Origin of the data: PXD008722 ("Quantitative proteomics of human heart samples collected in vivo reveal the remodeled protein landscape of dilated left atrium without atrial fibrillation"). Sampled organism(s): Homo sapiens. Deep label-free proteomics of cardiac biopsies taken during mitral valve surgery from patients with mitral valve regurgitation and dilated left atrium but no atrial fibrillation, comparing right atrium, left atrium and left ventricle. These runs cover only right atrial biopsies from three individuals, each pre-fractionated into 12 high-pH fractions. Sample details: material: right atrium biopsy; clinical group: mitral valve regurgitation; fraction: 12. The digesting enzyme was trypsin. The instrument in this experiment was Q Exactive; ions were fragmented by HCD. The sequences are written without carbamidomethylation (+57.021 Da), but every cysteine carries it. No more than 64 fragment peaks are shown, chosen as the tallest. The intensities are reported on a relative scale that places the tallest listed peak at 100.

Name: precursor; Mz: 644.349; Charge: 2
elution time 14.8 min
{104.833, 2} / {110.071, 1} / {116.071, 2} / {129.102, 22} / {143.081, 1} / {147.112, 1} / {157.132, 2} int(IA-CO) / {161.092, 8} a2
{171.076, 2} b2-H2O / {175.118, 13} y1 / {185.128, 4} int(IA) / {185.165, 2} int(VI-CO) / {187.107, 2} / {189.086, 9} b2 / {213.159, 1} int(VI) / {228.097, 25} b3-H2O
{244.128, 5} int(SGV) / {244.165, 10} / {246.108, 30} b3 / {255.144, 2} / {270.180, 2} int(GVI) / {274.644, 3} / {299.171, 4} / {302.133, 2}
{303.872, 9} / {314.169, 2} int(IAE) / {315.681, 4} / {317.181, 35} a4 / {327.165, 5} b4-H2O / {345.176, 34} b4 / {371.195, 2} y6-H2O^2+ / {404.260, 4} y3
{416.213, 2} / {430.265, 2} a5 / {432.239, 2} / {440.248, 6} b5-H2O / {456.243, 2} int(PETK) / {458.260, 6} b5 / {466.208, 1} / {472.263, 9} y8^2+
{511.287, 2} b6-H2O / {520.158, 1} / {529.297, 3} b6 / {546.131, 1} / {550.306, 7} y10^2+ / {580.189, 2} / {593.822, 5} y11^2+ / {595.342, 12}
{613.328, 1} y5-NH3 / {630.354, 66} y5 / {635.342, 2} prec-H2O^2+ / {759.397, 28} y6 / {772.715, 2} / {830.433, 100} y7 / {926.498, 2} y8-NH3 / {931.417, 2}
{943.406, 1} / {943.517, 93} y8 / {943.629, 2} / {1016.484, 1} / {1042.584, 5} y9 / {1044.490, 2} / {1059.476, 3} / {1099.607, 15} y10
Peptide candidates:
* TSGVIAEPETKR, very high, 99%
Modifications: none
Chemical formula: C54H94N16O20
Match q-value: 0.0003
Protein match: Protein phosphatase Mn(2+)-dependent 1K (PPM1K, Q8N3J5)
Position in protein: 271-282
Taxon: Homo sapiens